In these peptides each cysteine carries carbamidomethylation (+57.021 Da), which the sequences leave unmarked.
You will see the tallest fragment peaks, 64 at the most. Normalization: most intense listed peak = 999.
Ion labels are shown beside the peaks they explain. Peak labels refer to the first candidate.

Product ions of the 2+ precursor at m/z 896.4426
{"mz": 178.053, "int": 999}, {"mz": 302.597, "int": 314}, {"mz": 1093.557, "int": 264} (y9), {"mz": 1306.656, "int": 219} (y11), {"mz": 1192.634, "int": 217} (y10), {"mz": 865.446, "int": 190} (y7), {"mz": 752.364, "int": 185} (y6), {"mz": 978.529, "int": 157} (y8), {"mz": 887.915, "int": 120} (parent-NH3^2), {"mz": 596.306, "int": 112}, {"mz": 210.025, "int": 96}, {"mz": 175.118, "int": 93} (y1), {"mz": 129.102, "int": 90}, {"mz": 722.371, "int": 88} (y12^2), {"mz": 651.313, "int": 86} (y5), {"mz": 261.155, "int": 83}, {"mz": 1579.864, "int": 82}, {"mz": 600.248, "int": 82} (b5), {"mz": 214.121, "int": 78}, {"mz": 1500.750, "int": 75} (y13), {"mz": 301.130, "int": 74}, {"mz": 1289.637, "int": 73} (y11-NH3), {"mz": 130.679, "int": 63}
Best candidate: YQGHNVDIITFNQSR
Estimated probability: 0.99
PTMs: none; Calculated mass: 1790.8700 Da; Error: +0.4 ppm; Explained intensity: 48%; Backbone bonds with an ion: 10 of 14; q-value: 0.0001; Protein: UTP--glucose-1-phosphate uridylyltransferase (ASPBRDRAFT_59659, A0A1L9U4G0)

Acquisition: This one is from Aspergillus brasiliensis CBS 101740. Sample details: strain: CBS 101740; material: conidia; treatment: untreated control; dose: 0 J/cm2. The digest was prepared with trypsin. Spectra from Q Exactive HF.